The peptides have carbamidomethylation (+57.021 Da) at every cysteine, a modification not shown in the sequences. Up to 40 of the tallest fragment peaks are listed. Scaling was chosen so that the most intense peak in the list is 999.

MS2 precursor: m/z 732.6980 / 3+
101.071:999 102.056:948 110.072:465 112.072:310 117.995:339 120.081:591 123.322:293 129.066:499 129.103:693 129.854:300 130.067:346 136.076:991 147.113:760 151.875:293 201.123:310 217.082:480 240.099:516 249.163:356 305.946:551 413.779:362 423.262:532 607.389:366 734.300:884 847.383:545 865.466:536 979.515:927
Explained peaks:
- 147.113: y1 +K
- 423.262: y3 +YL
- 607.389: y5 +LA
- 865.466: y7 +EE
- 979.515: y8 +N
- 217.082: b2 +TD
- 734.300: b6
- 847.383: b7 +I
- 129.103: y1-H2O
- 101.071: Q immonium
- 102.056: E immonium
- 136.076: Y immonium
Proposed sequence: TDLEM[+15.9949]QIEQLNEELAYLK, probability 90%
Mods: oxidation on M5; Molecular formula: C95H154N22O35S; Mass error: +2.5 ppm

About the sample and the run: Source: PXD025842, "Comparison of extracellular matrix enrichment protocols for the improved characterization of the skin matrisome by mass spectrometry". The sample was sourced from Mus musculus. For digestion, trypsin was used. Instrument for these spectra: Q Exactive HF.